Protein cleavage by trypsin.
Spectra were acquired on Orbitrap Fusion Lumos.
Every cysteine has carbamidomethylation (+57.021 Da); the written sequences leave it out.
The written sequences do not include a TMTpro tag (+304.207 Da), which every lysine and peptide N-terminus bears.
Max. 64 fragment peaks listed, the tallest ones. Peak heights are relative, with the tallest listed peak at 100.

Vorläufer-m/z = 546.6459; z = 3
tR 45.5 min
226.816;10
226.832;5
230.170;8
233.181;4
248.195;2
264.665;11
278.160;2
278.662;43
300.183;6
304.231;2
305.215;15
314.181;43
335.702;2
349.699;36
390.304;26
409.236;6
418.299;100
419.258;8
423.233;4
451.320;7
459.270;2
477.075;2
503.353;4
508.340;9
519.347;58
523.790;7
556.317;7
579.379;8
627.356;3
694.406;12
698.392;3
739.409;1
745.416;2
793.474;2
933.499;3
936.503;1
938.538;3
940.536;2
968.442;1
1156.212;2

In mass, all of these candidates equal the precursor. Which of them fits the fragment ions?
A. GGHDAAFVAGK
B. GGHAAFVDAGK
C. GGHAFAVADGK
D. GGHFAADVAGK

The answer is GGHAAFVDAGK, option B.

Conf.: confident
Fragment assignments: [(451.320, "y1"), (508.340, "y2"), (579.379, "y3"), (694.406, "y4"), (793.474, "y5"), (940.536, "y6"), (419.258, "b2"), (556.317, "b3"), (278.662, "b3 2+"), (627.356, "b4"), (314.181, "b4 2+"), (698.392, "b5"), (349.699, "b5 2+"), (423.233, "b6 2+"), (305.215, "intact tag")]